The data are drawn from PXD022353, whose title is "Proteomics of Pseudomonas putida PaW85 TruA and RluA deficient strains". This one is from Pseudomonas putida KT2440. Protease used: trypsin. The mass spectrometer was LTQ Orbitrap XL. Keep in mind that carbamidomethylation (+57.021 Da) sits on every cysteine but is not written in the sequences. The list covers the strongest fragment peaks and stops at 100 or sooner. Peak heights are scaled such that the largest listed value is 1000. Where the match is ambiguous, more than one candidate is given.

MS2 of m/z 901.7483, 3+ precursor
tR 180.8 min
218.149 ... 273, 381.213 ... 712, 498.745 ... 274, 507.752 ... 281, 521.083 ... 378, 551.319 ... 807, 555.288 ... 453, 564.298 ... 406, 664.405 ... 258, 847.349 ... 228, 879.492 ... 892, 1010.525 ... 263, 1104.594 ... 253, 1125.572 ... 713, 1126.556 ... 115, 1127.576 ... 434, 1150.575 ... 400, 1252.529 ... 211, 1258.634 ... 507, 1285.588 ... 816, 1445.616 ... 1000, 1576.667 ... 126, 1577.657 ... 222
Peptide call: GLDKTHNFTLMCCDMSQLGLYAK - 99%
Modified residues: only the fixed ones | Elemental formula: C115H183N31O36S4 | Theoretical neutral mass: 2702.2325 Da | Precursor mass error: -3.5 ppm | Matched intensity: 84% | From protein: Maturation enzyme (yciO, Q88EG5) | Protein's organism: Pseudomonas putida | Observed mass: 2702.223 Da | Order taken from the database: G1-T9, S16-Q17, G19-L20, A22-K23
Matched peaks: y12 = 1445.616, y8 = 879.492, y11 = 1285.588, y5 = 551.319, y10 = 1125.572, y3 = 381.213, b11 = 1258.634, b10-H2O²⁺ = 555.288, b10 = 1127.576, b10²⁺ = 564.298, b9²⁺ = 507.752, b9-H2O²⁺ = 498.745, y2 = 218.149, y9 = 1010.525, y6 = 664.405, b14²⁺ = 847.349, y13 = 1576.667